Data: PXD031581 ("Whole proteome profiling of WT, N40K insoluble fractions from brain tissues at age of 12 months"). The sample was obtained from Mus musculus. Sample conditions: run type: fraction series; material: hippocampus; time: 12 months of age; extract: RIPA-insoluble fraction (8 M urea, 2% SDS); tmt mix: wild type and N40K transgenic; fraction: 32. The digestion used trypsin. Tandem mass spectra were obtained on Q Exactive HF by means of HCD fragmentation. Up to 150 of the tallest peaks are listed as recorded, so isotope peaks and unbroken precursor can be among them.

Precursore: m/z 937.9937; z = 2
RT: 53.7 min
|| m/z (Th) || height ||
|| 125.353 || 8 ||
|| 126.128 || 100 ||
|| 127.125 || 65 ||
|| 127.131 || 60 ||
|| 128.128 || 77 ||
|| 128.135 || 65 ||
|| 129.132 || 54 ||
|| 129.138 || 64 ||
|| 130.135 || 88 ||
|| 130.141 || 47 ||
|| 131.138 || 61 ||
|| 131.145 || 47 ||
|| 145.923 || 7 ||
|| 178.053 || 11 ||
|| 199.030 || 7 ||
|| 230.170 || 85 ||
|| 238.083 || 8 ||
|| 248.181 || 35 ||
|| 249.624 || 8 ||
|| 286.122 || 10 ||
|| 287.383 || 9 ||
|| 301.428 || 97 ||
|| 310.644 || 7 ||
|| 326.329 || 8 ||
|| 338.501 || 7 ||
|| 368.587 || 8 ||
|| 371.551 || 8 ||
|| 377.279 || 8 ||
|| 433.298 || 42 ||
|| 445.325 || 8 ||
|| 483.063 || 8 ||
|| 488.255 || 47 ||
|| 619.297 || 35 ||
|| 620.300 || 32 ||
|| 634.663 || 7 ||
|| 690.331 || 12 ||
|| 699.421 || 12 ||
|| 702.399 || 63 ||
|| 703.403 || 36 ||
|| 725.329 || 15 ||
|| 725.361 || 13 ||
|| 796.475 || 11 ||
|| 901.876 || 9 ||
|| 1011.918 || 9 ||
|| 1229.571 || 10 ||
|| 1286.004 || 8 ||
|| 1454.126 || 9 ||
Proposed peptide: (+229.16)-EEMAPGMVVPGDGK(+229.16)
Chance of being right: 90%
PTMs: a TMT 6/10/11-plex tag on the N-terminus and a TMT 6/10/11-plex tag on K14
Mass error: +2.4 ppm
Interpreted peaks: y2 433.298 | y5 702.399 | b2 488.255 | b3 619.297 | b4 690.331 | PGM internal 286.122 | tag ion 230.170 | reporter 126.128 | reporter 127.125 | reporter 127.131 | reporter 128.128 | reporter 128.135 | reporter 129.132 | reporter 129.138 | reporter 130.135 | reporter 130.141 | reporter 131.138 | reporter 131.145 | y5 isotope 703.403